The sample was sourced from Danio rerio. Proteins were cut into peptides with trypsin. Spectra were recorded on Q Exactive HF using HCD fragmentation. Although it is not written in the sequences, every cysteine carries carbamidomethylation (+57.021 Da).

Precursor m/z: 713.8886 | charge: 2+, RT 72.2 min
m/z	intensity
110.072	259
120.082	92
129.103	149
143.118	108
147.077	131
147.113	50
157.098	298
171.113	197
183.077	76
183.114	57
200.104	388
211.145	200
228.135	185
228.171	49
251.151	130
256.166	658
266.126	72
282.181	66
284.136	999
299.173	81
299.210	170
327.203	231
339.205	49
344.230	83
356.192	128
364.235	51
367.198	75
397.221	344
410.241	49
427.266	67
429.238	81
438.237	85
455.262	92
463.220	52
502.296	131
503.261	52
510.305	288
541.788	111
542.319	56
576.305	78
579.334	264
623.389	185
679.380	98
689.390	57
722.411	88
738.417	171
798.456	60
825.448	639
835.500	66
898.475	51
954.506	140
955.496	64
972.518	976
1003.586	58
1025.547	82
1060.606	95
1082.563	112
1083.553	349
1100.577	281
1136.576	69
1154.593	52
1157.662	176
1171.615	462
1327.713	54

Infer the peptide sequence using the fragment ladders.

Precursor neutral mass is 1425.763 Da (m/z 713.8886, charge state 2+).

y ions in order from the C-terminus, measured from water plus a proton (19.018):
y1 147.077: +128.059 = Q
y2 284.136: +137.059 = H
y3 397.221: +113.085 = L/I
y4 510.305: +113.084 = L/I
y5 623.389: +113.084 = L/I
y6 738.417: +115.028 = D
y7 825.448: +87.031 = S
y8 972.518: +147.070 = F
y9 1100.577: +128.059 = Q
y10 1171.615: +71.038 = A
y ion 1327.713: +156.098 = a gap (could be R, or G + V, in either order)
From the last y ion to the whole peptide (MH+): 99.06 = V

Here is the b series, read from the N-terminus and starting from a proton (1.007):
b ion 157.098: +156.091 = a gap (could be R, or G + V, in either order)
b ion 256.166: +99.068 = V
b ion 327.203: +71.037 = A
b ion 455.262: +128.059 = Q

Given the precursor mass, the b ion at 157.098 and the y ion at 1327.713 break bonds that are 57.03 apart: G

For the matched peptide, VGVAQFSDILLHQ, the calculated mass is 1425.762 Da. Telling L from I takes more than these masses.

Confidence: 0.99
Peak assignments: 147.077 -> y1; 284.136 -> y2; 397.221 -> y3; 510.305 -> y4; 623.389 -> y5; 738.417 -> y6; 825.448 -> y7; 972.518 -> y8; 1100.577 -> y9; 1171.615 -> y10; 1327.713 -> y12; 157.098 -> b2; 256.166 -> b3; 327.203 -> b4; 455.262 -> b5; 266.126 -> y2-H2O; 954.506 -> y8-H2O; 955.496 -> y8-NH3; 1082.563 -> y9-H2O; 1083.553 -> y9-NH3; 541.788 -> y9-H2O++; 1154.593 -> y10-NH3; 438.237 -> b5-NH3; 129.103 -> a2; 228.171 -> a3; 299.210 -> a4; 427.266 -> a5; 143.118 -> internal-VA-CO; 171.113 -> internal-VA; 200.104 -> internal-AQ; 228.135 -> internal-GVA; 251.151 -> internal-LH; 299.173 -> internal-VAQ; 356.192 -> internal-GVAQ; 364.235 -> internal-LLH; 429.238 -> internal-SDIL; 463.220 -> internal-FSDI; 110.072 -> imm. H; 120.082 -> imm. F